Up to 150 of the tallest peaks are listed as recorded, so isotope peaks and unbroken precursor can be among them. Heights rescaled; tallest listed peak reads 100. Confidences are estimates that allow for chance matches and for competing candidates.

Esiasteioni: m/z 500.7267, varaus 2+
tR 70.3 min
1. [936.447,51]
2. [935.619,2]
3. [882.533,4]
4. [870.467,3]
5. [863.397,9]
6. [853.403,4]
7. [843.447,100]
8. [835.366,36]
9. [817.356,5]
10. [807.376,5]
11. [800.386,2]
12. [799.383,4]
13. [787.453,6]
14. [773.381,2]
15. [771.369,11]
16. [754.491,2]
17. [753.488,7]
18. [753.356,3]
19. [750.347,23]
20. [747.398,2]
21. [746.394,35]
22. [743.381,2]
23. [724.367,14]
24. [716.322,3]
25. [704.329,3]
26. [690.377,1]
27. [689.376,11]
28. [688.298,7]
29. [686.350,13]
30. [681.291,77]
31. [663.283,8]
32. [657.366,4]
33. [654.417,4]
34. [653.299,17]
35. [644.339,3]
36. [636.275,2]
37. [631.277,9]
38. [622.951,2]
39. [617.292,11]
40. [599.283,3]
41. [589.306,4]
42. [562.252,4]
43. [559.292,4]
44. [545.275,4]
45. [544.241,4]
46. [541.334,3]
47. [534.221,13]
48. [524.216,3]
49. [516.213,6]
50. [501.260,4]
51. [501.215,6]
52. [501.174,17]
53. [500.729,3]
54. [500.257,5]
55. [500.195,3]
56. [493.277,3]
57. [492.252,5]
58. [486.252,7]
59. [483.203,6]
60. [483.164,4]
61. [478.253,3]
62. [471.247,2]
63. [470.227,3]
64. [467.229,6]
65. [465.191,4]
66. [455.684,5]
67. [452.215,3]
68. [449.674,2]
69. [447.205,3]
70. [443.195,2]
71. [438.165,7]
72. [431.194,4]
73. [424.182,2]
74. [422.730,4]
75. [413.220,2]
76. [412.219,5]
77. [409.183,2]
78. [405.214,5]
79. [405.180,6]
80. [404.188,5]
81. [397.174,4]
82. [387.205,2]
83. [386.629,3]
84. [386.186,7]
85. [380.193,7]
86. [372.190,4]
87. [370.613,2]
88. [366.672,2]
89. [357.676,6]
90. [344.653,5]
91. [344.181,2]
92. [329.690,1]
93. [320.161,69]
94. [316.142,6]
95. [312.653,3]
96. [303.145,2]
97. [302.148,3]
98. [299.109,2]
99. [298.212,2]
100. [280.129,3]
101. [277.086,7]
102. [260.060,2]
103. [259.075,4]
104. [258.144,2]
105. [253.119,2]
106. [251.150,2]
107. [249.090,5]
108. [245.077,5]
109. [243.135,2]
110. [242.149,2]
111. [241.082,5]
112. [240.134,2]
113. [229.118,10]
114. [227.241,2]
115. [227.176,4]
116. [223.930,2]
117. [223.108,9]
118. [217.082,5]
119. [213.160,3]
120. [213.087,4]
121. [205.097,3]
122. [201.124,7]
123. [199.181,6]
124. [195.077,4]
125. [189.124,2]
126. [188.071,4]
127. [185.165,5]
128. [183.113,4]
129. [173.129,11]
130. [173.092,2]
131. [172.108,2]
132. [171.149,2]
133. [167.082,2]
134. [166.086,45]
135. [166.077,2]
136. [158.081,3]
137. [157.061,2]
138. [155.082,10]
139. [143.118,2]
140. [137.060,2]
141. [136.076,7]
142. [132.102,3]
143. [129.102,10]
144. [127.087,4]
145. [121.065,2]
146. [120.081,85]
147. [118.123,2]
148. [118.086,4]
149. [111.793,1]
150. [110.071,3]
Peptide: M[Oxidation]EKEFPGF - firm
PTMs: oxidation on M1 | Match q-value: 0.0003 | Organism: Homo sapiens | Precursor neutral mass: 999.439 Da | Stretches of unproven order: none
Annotation: 120.081 imm. F | 166.086 y1 | 205.097 y2-H2O | 213.087 b2-CH4SO | 223.108 y2 | 249.090 a2 | 259.075 b2-H2O | 277.086 b2 | 302.148 y3-H2O | 320.161 y3 | 387.205 internal KEF-H2O | 405.180 b3 | 405.214 internal KEF | 409.183 b7-H2O^2 | 431.194 internal EFPG | 467.229 y4 | 470.227 b4-CH4SO | 500.729 parent^2 | 516.213 b4-H2O | 534.221 b4 | 617.292 b5-CH4SO | 653.299 a5 | 663.283 b5-H2O | 681.291 b5 | 724.367 y6 | 771.369 b7-CH4SO | 807.376 a7 | 817.356 b7-H2O | 835.366 b7 | 853.403 y7

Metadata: Derived from Homo sapiens. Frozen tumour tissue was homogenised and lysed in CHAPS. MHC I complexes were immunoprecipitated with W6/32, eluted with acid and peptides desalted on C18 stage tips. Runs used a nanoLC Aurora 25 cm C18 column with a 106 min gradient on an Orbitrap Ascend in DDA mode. Conditions of this sample: material: primary tumor tissue (large intestine); clinical group: colorectal adenocarcinoma; extract: HLA class I peptides (W6/32 immunoprecipitation). The workflow contained no protease digestion step. Tandem mass spectra were obtained on Orbitrap Ascend.